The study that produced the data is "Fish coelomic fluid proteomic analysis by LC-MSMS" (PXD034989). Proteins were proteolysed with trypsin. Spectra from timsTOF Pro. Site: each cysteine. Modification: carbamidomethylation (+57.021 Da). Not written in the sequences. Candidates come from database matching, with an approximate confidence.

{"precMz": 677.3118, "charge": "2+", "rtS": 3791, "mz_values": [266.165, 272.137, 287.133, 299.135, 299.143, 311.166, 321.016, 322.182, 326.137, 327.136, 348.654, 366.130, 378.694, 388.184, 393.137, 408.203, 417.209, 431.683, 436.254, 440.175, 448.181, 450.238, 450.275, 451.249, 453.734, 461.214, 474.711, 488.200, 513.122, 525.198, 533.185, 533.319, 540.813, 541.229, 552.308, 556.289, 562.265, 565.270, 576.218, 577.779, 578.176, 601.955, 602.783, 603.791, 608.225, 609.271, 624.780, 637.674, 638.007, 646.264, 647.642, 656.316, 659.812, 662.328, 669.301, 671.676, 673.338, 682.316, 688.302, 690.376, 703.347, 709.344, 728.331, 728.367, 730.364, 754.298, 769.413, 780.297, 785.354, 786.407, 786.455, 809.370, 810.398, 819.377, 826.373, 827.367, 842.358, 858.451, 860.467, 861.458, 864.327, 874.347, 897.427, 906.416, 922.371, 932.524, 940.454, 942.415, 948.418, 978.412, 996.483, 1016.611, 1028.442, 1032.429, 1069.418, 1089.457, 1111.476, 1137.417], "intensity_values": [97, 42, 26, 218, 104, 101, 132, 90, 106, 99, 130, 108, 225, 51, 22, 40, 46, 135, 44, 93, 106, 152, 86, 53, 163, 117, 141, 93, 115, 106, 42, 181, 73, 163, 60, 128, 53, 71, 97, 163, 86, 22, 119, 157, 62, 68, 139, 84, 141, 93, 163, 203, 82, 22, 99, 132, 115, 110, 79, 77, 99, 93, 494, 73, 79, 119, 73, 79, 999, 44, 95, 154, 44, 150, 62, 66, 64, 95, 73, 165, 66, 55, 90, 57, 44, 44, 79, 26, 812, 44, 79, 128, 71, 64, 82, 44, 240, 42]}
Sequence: EIYYGYDGAFR
ID confidence: high
Modifications: none | Explained intensity: 28% | Stretches of unproven order: E1-I2, G8-A9, F10-R11
Fragment matches:
| m/z | ion |
|---|---|
| 322.18 | y2 |
| 450.24 | y4 |
| 565.27 | y5 |
| 728.33 | y6 |
| 785.35 | y7 |
| 948.42 | y8 |
| 474.71 | y8++ |
| 1111.48 | y9 |
| 1032.43 | b9 |
| 388.18 | b3-H2O |
| 393.14 | internal GYDG |